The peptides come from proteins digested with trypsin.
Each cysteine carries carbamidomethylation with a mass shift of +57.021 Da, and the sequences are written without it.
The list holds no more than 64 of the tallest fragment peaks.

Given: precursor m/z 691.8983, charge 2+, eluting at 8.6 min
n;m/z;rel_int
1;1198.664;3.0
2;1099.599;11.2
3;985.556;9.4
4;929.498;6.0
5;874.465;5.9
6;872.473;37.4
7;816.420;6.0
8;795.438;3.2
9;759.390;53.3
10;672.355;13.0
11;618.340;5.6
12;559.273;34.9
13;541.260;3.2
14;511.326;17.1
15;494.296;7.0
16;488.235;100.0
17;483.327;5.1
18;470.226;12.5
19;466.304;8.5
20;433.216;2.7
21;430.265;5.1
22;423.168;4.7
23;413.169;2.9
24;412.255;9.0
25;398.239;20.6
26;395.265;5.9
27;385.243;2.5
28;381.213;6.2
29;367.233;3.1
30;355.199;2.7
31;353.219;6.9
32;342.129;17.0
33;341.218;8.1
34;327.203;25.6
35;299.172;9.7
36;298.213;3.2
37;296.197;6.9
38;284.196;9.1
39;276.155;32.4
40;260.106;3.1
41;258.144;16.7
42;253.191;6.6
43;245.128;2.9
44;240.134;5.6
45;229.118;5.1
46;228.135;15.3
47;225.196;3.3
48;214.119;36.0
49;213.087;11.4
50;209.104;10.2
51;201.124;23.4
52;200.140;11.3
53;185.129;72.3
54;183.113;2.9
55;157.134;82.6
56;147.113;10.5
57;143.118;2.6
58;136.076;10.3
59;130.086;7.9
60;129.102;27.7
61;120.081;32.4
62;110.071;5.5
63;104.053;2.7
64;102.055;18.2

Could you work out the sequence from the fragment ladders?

The precursor at m/z 691.8983 with charge 2+ has a neutral mass of 1381.782 Da.

y series, C-terminal end first, starting from the mass of water plus a proton (19.018):
y1 147.113: +128.095 = K
y2 276.155: +129.042 = E
y4 488.235: +212.080 = a gap (could be D + P, in either order)
y5 559.273: +71.038 = A
y6 672.355: +113.082 = L/I
y7 759.390: +87.035 = S
y8 872.473: +113.083 = L/I
y9 985.556: +113.083 = L/I
y10 1099.599: +114.043 = N
y11 1198.664: +99.065 = V
Difference between MH+ and the last y ion: 184.13 = a gap (could be A + L/I, in either order)

b series (read from the N-terminus; start 1.007, a proton):
b2 185.129: +184.122 = a gap (could be A + L/I, in either order)
b3 284.196: +99.067 = V
b4 398.239: +114.043 = N
b5 511.326: +113.087 = L/I

What the steps support is [gap 184.122]VNLLSLA[gap 212.080]EK; they leave the rest open. Any L could be I.

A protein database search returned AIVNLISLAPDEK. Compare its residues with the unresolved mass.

The gap of 184.122 is AI, calculated 184.121.
The gap of 212.080 is PD, calculated 212.080.
Total: 1381.782 Da calculated, 1381.782 Da from the precursor.

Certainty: 99%
Ion assignments: 102.06 imm. E | 129.10 y1-18 | 130.09 y1-17 | 147.11 y1 | 157.13 a2 | 183.11 internal IS-18 | 185.13 b2 | 200.14 internal NL-28 | 201.12 internal IS | 213.09 internal PD | 214.12 internal VN | 228.14 internal NL | 258.14 y2-18 | 276.16 y2 | 284.20 b3 | 327.20 internal IVN | 341.22 internal NLI | 342.13 internal PDE | 381.21 b4-17 | 385.24 internal ISLA | 398.24 b4 | 413.17 internal APDE | 470.23 y4-18 | 483.33 a5 | 488.24 y4 | 494.30 b5-17 | 511.33 b5 | 541.26 y5-18 | 559.27 y5 | 672.36 y6 | 759.39 y7 | 872.47 y8 | 985.56 y9 | 1099.60 y10 | 1198.66 y11